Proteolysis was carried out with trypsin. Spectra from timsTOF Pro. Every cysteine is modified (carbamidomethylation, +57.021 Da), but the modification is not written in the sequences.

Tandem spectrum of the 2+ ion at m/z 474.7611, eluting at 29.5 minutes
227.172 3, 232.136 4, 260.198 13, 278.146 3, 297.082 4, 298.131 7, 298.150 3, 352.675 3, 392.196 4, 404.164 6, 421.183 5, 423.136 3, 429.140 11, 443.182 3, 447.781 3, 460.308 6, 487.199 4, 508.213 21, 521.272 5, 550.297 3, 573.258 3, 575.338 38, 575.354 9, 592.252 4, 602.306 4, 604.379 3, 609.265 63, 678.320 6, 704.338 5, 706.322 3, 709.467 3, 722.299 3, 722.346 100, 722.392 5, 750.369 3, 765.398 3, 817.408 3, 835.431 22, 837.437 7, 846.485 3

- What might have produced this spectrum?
  ILLTSMDR
Assignment confidence: 99%

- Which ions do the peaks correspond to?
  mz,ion
421.183,y(3) +MDR
508.213,y(4) +S
609.265,y(5) +T
722.346,y(6) +L
835.431,y(7) +L
227.172,b(2) +IL
404.164,y(3)-NH3
704.338,y(6)-H2O
352.675,y(6)-H2O++
817.408,y(7)-H2O

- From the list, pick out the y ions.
  y3, y4, y5, y6 and y7.

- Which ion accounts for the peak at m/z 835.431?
  m/z: 835.431 | Ion: y(7) | Description: the last 7 residues (LLTSMDR), charge 1+